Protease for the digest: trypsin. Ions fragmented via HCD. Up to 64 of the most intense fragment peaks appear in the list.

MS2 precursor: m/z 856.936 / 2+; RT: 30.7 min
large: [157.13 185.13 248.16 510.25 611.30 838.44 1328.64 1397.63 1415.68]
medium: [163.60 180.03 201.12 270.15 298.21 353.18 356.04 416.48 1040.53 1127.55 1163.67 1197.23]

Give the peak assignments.
248.16 is y2 +TK, 510.25 is y4 +FD, 611.30 is y5 +T, 838.44 is y7 +NL, 1040.53 is y9 +TT, 1127.55 is y10 +S, 1328.64 is y12 +SN, 1415.68 is y13 +S, 185.13 is b2 +AI, 298.21 is b3 +I, 1397.63 is y13-H2O, 157.13 is a2, 201.12 is int IS

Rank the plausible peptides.
AIISSNSTTNLTFDTK
Conf.: 0.99

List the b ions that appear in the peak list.
b2 and b3.

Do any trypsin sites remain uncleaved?
Count: 0.

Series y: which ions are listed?
y2, y4, y5, y7, y9, y10, y12 and y13.

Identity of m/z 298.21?
m/z 298.21 is assigned as b3, that is, the first 3 residues (AII), charge 1+.